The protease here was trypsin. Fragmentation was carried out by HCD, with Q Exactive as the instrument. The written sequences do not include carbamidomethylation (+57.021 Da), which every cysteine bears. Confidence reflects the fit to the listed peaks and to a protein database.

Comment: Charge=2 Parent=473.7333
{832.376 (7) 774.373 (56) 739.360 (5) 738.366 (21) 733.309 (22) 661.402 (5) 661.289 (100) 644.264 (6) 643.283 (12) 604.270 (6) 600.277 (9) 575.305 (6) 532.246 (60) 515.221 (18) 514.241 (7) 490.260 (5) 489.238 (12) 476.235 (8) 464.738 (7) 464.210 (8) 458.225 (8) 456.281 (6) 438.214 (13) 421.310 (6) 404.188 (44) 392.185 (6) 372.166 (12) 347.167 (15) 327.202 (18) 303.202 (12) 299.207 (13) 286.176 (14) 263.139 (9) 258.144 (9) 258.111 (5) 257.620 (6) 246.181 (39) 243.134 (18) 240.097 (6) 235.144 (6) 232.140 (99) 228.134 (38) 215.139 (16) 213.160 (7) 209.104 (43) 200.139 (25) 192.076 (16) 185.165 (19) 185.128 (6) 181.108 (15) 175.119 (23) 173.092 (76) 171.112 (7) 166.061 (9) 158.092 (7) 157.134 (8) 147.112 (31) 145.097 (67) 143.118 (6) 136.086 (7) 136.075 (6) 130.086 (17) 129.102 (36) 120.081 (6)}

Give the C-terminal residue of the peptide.
Lysine [K].

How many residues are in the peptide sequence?
8 residues.

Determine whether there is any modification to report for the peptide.
No reportable modification.

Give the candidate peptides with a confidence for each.
AHYVEAEK (prob. 99%)

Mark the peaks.
y1 +K 147.11
y4 +EAE 476.24
y5 +V 575.31
y6 +Y 738.37
y7^2 +H 438.21
b2 +AH 209.10
b3 +Y 372.17
b5 +VE 600.28
y1-H2O 129.10
y1-NH3 130.09
y2-H2O 258.14
y4-H2O 458.23
a2 181.11
imm. Y 136.08

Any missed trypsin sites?
Missed sites: 0.

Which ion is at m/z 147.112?
m/z 147.112 represents y1, namely the last residue (K), charge 1+.

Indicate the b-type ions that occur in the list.
b2, b3 and b5.

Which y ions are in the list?
y1, y4, y5, y6 and y7.